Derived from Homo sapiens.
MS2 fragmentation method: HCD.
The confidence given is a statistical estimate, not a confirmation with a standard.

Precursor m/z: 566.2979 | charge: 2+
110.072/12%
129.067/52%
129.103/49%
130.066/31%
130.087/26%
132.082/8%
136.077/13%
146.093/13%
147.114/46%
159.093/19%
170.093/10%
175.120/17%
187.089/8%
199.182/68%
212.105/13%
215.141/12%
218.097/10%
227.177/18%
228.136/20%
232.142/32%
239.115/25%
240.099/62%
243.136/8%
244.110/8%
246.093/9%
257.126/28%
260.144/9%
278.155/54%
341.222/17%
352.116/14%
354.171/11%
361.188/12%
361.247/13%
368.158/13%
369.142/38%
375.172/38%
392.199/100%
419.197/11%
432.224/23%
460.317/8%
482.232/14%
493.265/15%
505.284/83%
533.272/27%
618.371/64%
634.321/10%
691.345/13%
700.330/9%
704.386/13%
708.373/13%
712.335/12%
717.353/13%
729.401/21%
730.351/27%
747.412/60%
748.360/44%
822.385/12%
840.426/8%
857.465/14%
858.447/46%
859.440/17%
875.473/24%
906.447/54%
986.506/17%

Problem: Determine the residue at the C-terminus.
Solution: Lysine (K)

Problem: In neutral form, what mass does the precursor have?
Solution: The expression (m/z − 1.00728) × 2 evaluates to 1130.581 Da.

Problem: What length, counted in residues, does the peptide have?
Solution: A total of 10 residues.

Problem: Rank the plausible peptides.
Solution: GAQQELLNMK
Probability correct: 99%

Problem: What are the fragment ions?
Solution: y1 (147.11), y2 (278.16), y3 (392.20), y4 (505.28), y5 (618.37), y6 (747.41), y7 (875.47), b2 (129.07), b3 (257.13), y1-H2O (129.10), y1-NH3 (130.09), y2-H2O (260.14), y3-NH3 (375.17), y6-H2O (729.40), y7-H2O (857.47), y7-NH3 (858.45), y8-NH3 (986.51), y8-H2O++ (493.27), b3-H2O (239.12), b3-NH3 (240.10), b4-NH3 (368.16), int. LL-CO (199.18), int. EL-CO (215.14), int. NM-CO (218.10), int. LL (227.18), int. LN (228.14), int. EL (243.14), int. NM (246.09), int. LLN (341.22)
Likely co-fragmented peptide: GPSHSLGWEGGTTAEGR, 3+, precursor 566.93. Ions: y1 (175.12), y2 (232.14), y3 (361.19), y4 (432.22), y5 (533.27), y6 (634.32), y7 (691.35), y8 (748.36)